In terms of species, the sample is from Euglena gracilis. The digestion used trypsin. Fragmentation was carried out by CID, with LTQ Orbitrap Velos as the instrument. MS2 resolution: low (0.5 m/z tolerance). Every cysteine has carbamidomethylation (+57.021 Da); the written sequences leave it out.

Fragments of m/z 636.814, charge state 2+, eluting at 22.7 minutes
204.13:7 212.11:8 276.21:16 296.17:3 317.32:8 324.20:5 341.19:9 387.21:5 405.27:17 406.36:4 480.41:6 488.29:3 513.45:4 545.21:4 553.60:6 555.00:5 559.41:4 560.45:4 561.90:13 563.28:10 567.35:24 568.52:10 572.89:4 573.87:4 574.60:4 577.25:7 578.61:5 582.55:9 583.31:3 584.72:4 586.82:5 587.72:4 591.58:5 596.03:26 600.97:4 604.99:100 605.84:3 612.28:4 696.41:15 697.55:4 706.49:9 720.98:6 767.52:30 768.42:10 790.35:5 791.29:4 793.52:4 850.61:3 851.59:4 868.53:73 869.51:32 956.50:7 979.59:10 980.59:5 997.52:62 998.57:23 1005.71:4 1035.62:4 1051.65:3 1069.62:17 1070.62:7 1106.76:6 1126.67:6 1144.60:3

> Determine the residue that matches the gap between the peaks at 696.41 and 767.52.
The spacing of 71.11 matches alanine (A), whose residue mass is 71.04.

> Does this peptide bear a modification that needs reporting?
Yes, this peptide carries oxidation on M1.

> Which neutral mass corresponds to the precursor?
Take the m/z, subtract 1.00728, multiply what remains by 2, and you get 1271.613 Da.

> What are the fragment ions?
204.13 = y2 +GK | 317.32 = y3 +L | 480.41 = y4 +Y | 567.35 = y5 +S | 696.41 = y6 +E | 767.52 = y7 +A | 868.53 = y8 +T | 997.52 = y9 +E | 563.28 = y10^2 +K | 276.21 = b2 +M[+15.9949]K | 405.27 = b3 +E | 577.25 = b5 +TA | 706.49 = b6 +E | 793.52 = b7 +S | 956.50 = b8 +Y | 1069.62 = b9 +L | 1126.67 = b10 +G | 850.61 = y8-H2O | 851.59 = y8-NH3 | 979.59 = y9-H2O | 387.21 = b3-H2O | 488.29 = b4-H2O | 559.41 = b5-H2O | 1051.65 = b9-H2O | 406.36 = b3 isotope | 568.52 = y5 isotope | 697.55 = y6 isotope | 768.42 = y7 isotope | 869.51 = y8 isotope | 998.57 = y9 isotope | 1070.62 = b9 isotope

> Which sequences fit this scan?
M[+15.9949]KETAESYLGK, firm, 99%

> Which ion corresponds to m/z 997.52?
m/z: 997.52 | Ion: y9 | Description: the last 9 residues (ETAESYLGK), charge 1+

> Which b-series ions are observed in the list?
b2, b3, b5, b6, b7, b8, b9 and b10.

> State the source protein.
Heat shock protein 70 (Q6WGI4), residues 109 to 119.

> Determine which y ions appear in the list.
y2, y3, y4, y5, y6, y7, y8, y9 and y10.